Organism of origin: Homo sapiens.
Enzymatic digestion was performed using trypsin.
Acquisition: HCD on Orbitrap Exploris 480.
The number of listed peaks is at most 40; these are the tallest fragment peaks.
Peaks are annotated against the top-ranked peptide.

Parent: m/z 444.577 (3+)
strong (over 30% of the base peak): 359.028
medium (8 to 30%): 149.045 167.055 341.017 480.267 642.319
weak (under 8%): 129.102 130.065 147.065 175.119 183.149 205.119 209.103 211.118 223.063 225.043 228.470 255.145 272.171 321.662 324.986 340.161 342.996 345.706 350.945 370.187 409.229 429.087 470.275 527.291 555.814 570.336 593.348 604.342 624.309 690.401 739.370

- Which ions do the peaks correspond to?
  642.319 b6, 480.267 y4, 272.171 y2, 409.229 y3, 175.119 y1, 593.348 y5, 739.370 b7, 345.706 y6²⁺, 255.145 y2-NH3, 527.291 b5, 205.119 y3²⁺, 624.309 b6-H2O, 690.401 y6, 370.187 b7²⁺, 211.118 b2-NH3, 321.662 b6²⁺, 470.275 b4, 340.161 b3-NH3

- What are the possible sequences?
  ARELGDPIAHPR
Estimated probability: 99%

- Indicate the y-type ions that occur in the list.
  y1, y2, y3, y4, y5 and y6.

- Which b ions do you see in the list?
  b4, b5, b6 and b7.

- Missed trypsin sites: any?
  Missed after R2; count 1.